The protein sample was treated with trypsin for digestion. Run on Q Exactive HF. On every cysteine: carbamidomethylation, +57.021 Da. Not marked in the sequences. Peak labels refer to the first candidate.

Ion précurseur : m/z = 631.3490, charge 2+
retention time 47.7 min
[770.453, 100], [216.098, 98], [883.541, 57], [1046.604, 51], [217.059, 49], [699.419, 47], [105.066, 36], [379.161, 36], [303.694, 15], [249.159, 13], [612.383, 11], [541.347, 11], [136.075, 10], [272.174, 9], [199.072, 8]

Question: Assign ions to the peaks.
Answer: 136.08 is imm(Y) | 199.07 is b2-NH3 | 216.10 is b2 | 272.17 is y2 | 379.16 is b3 | 541.35 is y5 | 612.38 is y6 | 699.42 is y7 | 770.45 is y8 | 883.54 is y9 | 1046.60 is y10

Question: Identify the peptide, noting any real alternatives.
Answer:
1) SQYIASAVAVPR | 0.99